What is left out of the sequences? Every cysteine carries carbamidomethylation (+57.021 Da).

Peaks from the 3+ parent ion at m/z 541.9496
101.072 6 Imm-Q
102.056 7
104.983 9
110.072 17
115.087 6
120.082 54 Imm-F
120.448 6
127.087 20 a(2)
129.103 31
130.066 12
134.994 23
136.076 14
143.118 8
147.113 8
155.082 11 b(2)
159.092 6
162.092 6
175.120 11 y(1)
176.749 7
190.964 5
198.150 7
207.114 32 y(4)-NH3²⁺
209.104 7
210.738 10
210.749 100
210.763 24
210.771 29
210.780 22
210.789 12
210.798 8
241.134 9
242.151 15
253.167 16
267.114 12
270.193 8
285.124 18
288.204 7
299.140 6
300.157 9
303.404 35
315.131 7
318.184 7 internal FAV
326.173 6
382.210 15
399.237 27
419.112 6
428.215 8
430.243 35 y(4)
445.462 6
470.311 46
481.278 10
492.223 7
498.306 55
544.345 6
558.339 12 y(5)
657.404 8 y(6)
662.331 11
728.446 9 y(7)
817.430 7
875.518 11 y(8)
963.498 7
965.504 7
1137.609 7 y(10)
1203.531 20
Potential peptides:
#1 GPGFQDFFAVKPASR | firm
Modified residues: none | Error: +4.0 ppm | Share of listed intensity explained: 23% | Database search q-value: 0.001 | Protein: CDK5RAP1-like protein (CG6345, Q9VGZ1) | Taxon: Drosophila melanogaster | Residues whose order the peaks leave open: G1-P2, G3-Q5, D6-F7, P12-S14

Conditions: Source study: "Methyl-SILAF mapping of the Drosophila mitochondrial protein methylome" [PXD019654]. The sample was taken from Drosophila melanogaster. Proteolysis: trypsin. The experiment used HCD for fragmentation.